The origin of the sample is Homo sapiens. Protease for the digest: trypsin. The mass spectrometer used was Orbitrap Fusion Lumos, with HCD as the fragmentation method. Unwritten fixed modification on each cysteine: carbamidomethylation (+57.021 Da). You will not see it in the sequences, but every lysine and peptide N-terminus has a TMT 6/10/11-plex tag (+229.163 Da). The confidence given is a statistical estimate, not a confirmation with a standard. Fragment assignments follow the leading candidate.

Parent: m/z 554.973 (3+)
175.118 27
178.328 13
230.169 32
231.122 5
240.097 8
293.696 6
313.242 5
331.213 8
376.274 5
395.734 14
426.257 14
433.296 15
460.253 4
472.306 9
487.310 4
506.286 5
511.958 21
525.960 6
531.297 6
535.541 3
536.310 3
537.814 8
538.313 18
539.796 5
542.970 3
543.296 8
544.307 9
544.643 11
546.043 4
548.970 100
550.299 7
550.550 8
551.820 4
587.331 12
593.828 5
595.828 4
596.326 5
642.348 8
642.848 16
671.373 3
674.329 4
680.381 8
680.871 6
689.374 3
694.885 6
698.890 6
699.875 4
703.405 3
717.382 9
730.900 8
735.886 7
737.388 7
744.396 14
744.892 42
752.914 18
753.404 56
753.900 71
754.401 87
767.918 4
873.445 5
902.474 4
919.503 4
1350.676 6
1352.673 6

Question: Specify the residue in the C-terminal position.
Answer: R = arginine.

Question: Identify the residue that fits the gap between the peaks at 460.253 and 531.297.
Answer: Observed 71.044, residue mass 71.037, matched to alanine (A).

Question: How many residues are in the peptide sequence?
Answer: 11 residues.

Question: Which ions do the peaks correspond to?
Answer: 175.118 y1; 331.213 y3^2; 395.734 y4^2; 919.503 y5; 460.253 b2; 531.297 b3; 744.396 b6; 873.445 b7; 680.381 b9^2; 744.892 b10^2; 902.474 y5-17; 593.828 y9-17^2; 671.373 b9-18^2; 735.886 b10-18^2; 548.970 precursor-18^3; 230.169 whole tag

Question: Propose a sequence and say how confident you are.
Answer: ETAAAAEEKER
Match confidence: 99%

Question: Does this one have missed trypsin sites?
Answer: The count is 1, after K9.

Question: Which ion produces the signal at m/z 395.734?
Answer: It is y4^2 at m/z 395.734: the last 4 residues (EKER), charge 2+.

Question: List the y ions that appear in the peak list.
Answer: y1, y3, y4 and y5.

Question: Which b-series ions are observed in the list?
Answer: b2, b3, b6, b7, b9 and b10.